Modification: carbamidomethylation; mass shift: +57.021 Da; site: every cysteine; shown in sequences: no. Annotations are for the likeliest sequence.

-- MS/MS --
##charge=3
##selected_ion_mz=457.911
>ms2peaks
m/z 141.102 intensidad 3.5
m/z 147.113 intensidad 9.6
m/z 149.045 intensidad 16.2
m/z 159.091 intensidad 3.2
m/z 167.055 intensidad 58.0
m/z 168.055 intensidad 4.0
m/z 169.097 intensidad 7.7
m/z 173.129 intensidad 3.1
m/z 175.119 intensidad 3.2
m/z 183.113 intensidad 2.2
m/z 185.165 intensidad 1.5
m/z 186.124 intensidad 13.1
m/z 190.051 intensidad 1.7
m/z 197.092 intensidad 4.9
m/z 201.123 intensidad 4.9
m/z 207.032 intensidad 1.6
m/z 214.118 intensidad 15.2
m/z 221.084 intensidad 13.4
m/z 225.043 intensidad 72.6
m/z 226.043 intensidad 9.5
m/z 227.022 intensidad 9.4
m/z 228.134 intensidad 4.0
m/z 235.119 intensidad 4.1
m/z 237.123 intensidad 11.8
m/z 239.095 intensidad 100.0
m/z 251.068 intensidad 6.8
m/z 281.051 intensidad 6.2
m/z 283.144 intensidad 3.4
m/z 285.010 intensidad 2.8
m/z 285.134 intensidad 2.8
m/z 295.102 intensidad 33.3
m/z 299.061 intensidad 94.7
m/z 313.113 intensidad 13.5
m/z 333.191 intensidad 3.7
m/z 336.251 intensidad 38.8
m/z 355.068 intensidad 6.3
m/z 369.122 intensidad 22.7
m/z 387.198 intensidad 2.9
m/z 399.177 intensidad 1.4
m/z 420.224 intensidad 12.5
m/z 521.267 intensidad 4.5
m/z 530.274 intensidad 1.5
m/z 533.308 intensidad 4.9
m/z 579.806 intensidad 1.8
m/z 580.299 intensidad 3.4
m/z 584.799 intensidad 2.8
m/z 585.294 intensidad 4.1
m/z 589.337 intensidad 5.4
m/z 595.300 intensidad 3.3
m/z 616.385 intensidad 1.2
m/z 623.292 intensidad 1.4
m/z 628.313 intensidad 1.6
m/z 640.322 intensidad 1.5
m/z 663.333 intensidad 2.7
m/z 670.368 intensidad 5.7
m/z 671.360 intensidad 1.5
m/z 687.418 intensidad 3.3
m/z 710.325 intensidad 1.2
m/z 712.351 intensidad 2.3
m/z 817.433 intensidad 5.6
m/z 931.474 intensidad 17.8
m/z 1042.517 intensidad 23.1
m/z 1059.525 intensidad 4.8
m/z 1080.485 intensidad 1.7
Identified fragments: 147.11: y1 +K, 333.19: y2 +W, 420.22: y3 +S, 533.31: y4 +I, 670.37: y5 +H, 817.43: y6 +F, 931.47: y7 +N, 1059.53: y8 +Q, 530.27: y8^2, 579.81: y9^2 +V, 214.12: b2 +VN, 1042.52: y8-17, 521.27: y8-18^2, 628.31: y10-17^2, 197.09: b2-17, 186.12: a2, 159.09: imm W
Putative peptide: VNVQNFHISWK (99%)
PTMs: none
Formula: C64H94N18O16
Calculated monoisotopic mass: 1370.7095 Da
Share of listed intensity explained: 18%
Backbone bonds with an ion: 9 of 10
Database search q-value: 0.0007
Observed mass: 1370.711 Da

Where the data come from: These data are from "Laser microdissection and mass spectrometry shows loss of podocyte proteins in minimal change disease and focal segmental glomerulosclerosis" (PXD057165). The sample comes from Homo sapiens. Sample details: material: kidney glomeruli (laser-microdissected, FFPE biopsy); clinical group: membranous nephropathy. Digestion of the proteins employed trypsin. Tandem mass spectra were obtained on Q Exactive.